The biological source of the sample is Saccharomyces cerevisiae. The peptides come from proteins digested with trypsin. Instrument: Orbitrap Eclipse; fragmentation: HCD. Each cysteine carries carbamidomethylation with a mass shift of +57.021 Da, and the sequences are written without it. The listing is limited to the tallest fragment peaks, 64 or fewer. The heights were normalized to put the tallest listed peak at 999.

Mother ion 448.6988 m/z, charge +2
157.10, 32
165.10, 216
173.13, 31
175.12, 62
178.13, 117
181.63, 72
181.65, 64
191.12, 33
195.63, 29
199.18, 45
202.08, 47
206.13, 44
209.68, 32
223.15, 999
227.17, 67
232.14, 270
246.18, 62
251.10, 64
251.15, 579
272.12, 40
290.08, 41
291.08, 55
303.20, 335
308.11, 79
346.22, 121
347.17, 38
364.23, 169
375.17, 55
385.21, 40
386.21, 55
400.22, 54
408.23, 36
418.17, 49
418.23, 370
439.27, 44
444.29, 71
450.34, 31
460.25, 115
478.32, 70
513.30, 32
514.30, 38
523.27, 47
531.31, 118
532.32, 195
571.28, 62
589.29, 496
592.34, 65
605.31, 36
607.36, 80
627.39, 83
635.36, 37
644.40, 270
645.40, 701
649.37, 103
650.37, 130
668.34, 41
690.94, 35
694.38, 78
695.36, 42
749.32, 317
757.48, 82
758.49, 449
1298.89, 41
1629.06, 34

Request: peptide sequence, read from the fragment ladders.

For the precursor at m/z 448.6988 in charge state 2+, the neutral mass is 895.383 Da.

y ladder (C-terminus first), start = water + proton (19.018):
y1 175.12: +156.10 = R
y2 232.14: +57.02 = G
y3 347.17: +115.03 = D
y4 460.25: +113.08 = L/I
y5 589.29: +129.04 = E
y6 749.32: +160.03 = C(+57.02)
MH+ - last y ion: 147.07 = F

For the matched peptide, FCELDGR, the calculated mass is 895.386 Da. Note that the steps do not separate L from I.

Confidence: confident, 99%
Peak labels: y1 = 175.12, y2 = 232.14, b2 = 308.11, y3 = 347.17, y6 2+ = 375.17, y4 = 460.25, y5-H2O = 571.28, y5 = 589.29, y6 = 749.32
Probably co-isolated: HIIIDGVK [z=2] - y2 = 246.18, b2 = 251.15, y3 = 303.20, b3 = 364.23, y4 = 418.23, y5 = 531.31, b5 = 592.34, y6 = 644.40, b6 = 649.37, y7 = 757.48